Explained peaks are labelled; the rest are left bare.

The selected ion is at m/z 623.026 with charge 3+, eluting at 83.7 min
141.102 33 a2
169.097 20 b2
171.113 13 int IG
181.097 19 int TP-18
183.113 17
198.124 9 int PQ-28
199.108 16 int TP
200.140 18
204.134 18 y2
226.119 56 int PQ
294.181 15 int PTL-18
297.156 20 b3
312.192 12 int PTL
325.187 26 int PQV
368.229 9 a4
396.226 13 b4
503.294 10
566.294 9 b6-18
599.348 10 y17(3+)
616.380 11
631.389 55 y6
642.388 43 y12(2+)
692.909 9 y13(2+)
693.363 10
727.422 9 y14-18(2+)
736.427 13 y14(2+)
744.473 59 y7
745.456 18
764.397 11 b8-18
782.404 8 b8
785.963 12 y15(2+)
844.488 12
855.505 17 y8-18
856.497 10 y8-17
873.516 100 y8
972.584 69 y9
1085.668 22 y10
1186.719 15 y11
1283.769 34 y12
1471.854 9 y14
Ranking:
  APQVSTPTLVEIGRTLGK - near certain, 99%
Modifications: none | Elemental formula: C82H143N23O26 | Calculated mass: 1866.0575 Da | Explained intensity: 89% | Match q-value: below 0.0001 | Protein: Albumin (ALB, P35747) | Residues: 438-455 | Organism: Equus caballus | Order not fixed by the main ion series: G13-L16, G17-K18

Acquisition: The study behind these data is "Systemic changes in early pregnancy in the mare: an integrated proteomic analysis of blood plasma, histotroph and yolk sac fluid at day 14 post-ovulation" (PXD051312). The sample was prepared from Equus caballus. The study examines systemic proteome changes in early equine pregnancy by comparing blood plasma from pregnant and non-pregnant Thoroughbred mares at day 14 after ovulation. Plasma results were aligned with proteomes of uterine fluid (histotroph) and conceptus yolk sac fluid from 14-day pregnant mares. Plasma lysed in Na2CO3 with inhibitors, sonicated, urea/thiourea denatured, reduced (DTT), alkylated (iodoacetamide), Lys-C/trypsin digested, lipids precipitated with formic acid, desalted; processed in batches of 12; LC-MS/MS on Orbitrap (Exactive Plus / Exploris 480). Proteins were subjected to digestion with trypsin. The data were collected using HCD fragmentation.